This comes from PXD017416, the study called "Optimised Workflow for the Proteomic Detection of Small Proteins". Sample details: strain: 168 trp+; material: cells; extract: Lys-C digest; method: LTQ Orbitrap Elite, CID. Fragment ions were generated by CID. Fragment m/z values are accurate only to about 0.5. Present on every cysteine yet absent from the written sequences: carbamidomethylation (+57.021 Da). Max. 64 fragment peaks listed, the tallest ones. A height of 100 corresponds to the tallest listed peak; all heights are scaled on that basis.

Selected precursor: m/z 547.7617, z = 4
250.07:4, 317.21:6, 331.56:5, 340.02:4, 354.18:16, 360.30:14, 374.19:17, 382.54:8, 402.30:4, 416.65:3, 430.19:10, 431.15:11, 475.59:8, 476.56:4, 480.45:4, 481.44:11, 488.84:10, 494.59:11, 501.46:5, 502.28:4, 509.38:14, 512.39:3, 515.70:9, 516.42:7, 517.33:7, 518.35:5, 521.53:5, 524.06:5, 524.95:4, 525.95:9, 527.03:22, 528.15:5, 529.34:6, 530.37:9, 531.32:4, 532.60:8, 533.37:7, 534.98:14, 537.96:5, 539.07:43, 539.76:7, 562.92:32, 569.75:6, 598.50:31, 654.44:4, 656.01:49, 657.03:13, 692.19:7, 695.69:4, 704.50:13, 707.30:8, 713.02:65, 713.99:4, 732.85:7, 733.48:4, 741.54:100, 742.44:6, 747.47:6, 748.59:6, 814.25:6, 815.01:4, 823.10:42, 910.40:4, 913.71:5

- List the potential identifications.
  RCLNYGNDAYEMALDRVK (high, 99%)

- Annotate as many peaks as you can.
  * 517.33 = y4
* 481.44 = y8^2
* 562.92 = y9^2
* 598.50 = y10^2
* 656.01 = y11^2
* 713.02 = y12^2
* 741.54 = y13^2
* 494.59 = y13^3
* 823.10 = y14^2
* 317.21 = b2
* 430.19 = b3
* 707.30 = b5
* 354.18 = b5^2
* 382.54 = b6^2

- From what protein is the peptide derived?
  Uncharacterized protein YerC (yerC, Q7BVT7), residues 78 to 95.

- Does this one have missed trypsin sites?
  2 missed: after R1 and R16.

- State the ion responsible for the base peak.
  At m/z 741.54: y13^2, corresponding to the last 13 residues (GNDAYEMALDRVK), charge 2+.